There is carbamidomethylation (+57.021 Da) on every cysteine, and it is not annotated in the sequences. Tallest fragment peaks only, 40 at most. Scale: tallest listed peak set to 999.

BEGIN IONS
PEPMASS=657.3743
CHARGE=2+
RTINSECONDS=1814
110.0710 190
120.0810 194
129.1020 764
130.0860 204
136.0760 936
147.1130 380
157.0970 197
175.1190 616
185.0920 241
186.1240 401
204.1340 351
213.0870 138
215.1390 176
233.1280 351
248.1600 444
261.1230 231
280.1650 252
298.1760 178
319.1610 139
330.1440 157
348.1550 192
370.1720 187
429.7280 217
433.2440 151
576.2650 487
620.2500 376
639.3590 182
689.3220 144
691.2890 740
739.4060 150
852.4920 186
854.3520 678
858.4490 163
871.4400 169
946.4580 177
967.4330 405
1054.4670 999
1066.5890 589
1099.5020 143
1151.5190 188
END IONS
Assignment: LRPGDSLLVDTK - fairly high, 90%
Chemical formula: C57H100N16O19
Intensity explained: 21%
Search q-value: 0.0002
Protein's organism: Mycobacterium tuberculosis
Neutral mass: 1312.734 Da
Fragment matches:
129.1020,y1-H2O
130.0860,y1-NH3
147.1130,y1
248.1600,y2
739.4060,b7
852.4920,b8
1066.5890,b10
Probable second peptide in the scan: YPSLYAGDEDGK, 2+, precursor 657.79. Ions: y2 204.1340, b2 261.1230, y3 319.1610, b3 348.1550, y6 620.2500, y7 691.2890, y8 854.3520, y9 967.4330, y10 1054.4670, y11 1151.5190

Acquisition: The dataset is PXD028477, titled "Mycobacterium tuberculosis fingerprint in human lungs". The study covers Homo sapiens and Mycobacterium tuberculosis H37Rv. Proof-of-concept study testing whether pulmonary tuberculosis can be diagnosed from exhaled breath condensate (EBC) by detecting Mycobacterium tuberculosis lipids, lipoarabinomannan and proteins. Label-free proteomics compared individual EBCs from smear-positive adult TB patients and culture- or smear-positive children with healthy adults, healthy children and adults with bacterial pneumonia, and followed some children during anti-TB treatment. Sample conditions: material: exhaled breath condensate; extract: total protein, trypsin digest. Digestion of the proteins employed trypsin. Analysis was carried out on Q Exactive HF-X.